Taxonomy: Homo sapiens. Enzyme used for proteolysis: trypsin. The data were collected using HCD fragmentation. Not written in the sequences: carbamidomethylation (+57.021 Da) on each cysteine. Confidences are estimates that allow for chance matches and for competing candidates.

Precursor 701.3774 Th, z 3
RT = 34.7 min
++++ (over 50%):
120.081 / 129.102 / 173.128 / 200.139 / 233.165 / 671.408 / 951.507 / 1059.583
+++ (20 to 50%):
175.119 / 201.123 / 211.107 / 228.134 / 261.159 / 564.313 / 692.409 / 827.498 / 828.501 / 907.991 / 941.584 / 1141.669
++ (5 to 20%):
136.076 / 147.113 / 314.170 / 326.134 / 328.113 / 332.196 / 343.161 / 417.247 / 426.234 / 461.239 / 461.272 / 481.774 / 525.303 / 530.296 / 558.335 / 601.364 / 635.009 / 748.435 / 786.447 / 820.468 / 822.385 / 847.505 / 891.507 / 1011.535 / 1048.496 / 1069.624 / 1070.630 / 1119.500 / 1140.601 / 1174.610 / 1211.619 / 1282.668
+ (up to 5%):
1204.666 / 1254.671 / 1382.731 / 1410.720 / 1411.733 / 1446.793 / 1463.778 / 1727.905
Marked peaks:
y1	175.12
y3	417.25
y4	564.31
y5	692.41
y6	820.47
y7	891.51
y8++	481.77
y10	1204.67
y12	1446.79
y15++	907.99
y16++	951.51
b2	201.12
b11	1211.62
b12	1282.67
b13	1410.72
a2	173.13
a12	1254.67
a13	1382.73
internal LEA	314.17
imm(F)	120.08
b13 13C	1411.73
Rank 1: TVSPDRLELEAAQKFLER
Match confidence: firm, 99%
Modifications: none
Cleavages seen: 11 of 17
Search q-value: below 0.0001
Taxon: Homo sapiens